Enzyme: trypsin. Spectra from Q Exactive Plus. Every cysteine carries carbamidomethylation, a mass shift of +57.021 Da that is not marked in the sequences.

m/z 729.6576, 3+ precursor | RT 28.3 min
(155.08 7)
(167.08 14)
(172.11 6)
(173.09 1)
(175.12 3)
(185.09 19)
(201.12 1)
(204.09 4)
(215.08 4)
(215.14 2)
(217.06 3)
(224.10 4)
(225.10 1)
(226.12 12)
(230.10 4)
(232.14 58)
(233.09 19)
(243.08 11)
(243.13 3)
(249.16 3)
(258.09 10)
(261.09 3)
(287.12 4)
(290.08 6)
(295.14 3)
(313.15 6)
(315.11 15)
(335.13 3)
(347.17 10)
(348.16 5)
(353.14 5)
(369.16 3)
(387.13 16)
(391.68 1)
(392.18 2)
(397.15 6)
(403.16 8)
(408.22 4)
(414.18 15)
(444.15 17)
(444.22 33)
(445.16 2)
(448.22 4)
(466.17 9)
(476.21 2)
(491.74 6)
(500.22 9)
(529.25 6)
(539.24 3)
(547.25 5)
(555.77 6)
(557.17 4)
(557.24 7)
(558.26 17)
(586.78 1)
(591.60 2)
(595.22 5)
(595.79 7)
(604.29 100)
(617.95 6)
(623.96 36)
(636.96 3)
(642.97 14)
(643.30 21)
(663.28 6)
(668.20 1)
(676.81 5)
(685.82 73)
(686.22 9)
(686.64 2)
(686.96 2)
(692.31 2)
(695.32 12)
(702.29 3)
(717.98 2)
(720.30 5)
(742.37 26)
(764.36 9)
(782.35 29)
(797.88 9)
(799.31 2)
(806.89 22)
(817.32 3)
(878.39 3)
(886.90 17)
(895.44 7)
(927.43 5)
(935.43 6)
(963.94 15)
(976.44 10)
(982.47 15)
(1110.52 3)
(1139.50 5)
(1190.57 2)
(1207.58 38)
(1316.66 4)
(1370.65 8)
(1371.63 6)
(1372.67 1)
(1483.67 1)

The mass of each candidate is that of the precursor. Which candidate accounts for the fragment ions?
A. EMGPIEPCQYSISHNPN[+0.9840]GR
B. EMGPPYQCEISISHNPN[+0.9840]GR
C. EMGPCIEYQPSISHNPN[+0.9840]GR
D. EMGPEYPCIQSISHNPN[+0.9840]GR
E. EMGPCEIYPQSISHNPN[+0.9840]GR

Candidate E. Number of matched b and y ions: 17 for A, 17 for B, 23 for C, 19 for D and 26 for E.

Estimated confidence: 0.99
Matched peaks: 155.08 (int(GP)) | 175.12 (y1) | 201.12 (int(SI)) | 215.14 (int(EI-CO)) | 225.10 (int(SH)) | 226.12 (int(PQ)) | 230.10 (int(PC-CO)) | 232.14 (y2) | 233.09 (a2) | 243.08 (b2-H2O) | 243.13 (int(EI)) | 258.09 (int(PC)) | 261.09 (b2) | 290.08 (int(CE)) | 295.14 (int(PQS-H2O)) | 313.15 (int(PQS)) | 315.11 (int(GPC)) | 347.17 (y3) | 348.16 (y6++) | 387.13 (int(PCE)) | 391.68 (y7++) | 397.15 (b4-H2O) | 403.16 (int(CEI)) | 444.15 (int(GPCE)) | 444.22 (y4) | 448.22 (y8++) | 476.21 (int(YPQS)) | 491.74 (y9++) | 500.22 (int(PCEI)) | 547.25 (y10-NH3++) | 555.77 (y10++) | 558.26 (y5) | 604.29 (y11++) | 623.96 (y16+++) | 642.97 (y17+++) | 643.30 (y17+++ M+1) | 663.28 (int(PCEIY)) | 676.81 (y12-H2O++) | 685.82 (y12++) | 686.22 (b6-H2O) | 686.64 (y18+++) | 695.32 (y6) | 742.37 (y13++) | 782.35 (y7) | 797.88 (y14-H2O++) | 799.31 (b7-H2O) | 806.89 (y14++) | 817.32 (b7) | 886.90 (y15++) | 895.44 (y8) | 935.43 (y16++) | 963.94 (y17++) | 982.47 (y9) | 1110.52 (y10) | 1207.58 (y11) | 1370.65 (y12)